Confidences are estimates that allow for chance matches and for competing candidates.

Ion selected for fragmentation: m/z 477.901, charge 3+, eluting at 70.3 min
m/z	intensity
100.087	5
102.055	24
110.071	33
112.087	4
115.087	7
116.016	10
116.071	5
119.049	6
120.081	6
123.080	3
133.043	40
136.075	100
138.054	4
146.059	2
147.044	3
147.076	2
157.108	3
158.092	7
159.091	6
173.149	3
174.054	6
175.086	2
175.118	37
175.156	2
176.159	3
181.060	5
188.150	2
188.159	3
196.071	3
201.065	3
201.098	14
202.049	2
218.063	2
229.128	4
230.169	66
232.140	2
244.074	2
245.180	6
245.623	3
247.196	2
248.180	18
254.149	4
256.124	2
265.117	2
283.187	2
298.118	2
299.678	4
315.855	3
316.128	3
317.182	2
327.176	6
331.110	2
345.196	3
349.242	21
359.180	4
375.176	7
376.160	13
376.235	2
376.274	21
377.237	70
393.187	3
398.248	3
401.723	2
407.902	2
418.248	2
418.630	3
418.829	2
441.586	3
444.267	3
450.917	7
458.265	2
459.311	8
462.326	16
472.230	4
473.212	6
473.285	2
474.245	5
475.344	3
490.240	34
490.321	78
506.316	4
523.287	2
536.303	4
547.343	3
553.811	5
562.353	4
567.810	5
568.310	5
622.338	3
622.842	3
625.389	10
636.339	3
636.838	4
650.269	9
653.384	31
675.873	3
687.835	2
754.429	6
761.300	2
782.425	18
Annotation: y(1) at 175.12, y(2) at 393.19, y(3) at 490.24, y(3)++ at 245.62, y(4) at 650.27, b(1) at 377.24, b(2) at 490.32, b(3) at 653.38, b(4) at 782.43, y(1)-H2O at 157.11, y(1)-NH3 at 158.09, y(2)-H2O at 375.18, y(2)-NH3 at 376.16, y(3)-NH3 at 473.21, y(5)-H2O at 761.30, a(1) at 349.24, a(2) at 462.33, a(3) at 625.39, a(4) at 754.43, parent-NH3+++ at 472.23, int(PW[Dioxidation]) at 316.13, Imm-E at 102.06, Imm-R-NH3 at 112.09, Imm-F at 120.08, Imm-C(cam) at 133.04, Imm-Y at 136.08, Imm-W at 159.09, cleaved tag at 230.17
Assignment: [TMT6plex]-FLYEC[Carbamidomethyl]PW[Dioxidation]R - 0.90
Chemical formula: C64[13C]4H95N14[15N]O17S
Calculated mass: 1430.6856 Da
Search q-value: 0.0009
Observed mass: 1430.681 Da
Residues the ladder does not order: none

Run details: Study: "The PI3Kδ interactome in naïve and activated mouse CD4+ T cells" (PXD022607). Organism of origin: Mus musculus. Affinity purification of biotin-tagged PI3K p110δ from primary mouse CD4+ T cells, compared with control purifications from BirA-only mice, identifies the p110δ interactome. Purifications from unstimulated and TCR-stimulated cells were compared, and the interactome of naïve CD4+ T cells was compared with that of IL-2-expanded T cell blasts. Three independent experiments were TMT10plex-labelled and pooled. Experimental condition: material: CD4+ T cell blasts; extract: streptavidin affinity purification; mixed: p110δ-AviTag vs control pull-down, unstimulated vs TCR-stimulated. The proteins underwent trypsin digestion. Instrument: Q Exactive Plus (fragmentation by HCD).